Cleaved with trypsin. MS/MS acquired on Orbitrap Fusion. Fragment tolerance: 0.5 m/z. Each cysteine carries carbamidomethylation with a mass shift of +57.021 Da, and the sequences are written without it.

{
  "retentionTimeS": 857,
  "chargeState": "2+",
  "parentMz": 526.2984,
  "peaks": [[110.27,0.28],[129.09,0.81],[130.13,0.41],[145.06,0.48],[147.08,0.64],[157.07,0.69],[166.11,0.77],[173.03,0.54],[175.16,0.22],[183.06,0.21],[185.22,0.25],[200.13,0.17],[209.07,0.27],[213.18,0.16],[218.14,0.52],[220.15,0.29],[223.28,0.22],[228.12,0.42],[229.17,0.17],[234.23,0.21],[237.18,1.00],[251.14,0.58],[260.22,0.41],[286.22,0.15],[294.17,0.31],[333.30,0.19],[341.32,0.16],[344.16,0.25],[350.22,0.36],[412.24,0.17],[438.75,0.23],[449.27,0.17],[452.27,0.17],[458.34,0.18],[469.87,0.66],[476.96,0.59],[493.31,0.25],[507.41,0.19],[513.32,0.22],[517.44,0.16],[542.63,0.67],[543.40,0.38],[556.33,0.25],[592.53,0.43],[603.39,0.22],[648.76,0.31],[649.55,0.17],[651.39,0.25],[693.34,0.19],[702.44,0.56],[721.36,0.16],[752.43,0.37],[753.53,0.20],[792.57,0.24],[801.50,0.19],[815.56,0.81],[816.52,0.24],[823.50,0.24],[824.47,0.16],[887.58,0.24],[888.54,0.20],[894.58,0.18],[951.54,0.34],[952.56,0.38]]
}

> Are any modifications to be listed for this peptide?
No, nothing to report.

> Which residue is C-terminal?
K, lysine.

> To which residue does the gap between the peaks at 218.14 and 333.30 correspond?
The separation is 115.16, consistent with aspartate (D) at residue mass 115.03.

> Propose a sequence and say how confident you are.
{"IHQNIIDAK": "very strong, 99%"}

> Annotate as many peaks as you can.
147.08 = y1 | 218.14 = y2 | 333.30 = y3 | 801.50 = y7 | 469.87 = y8^2+ | 251.14 = b2 | 493.31 = b4 | 129.09 = y1-18 | 200.13 = y2-18 | 887.58 = b8-18 | 223.28 = a2 | 517.44 = p-18^2+ | 110.27 = H immonium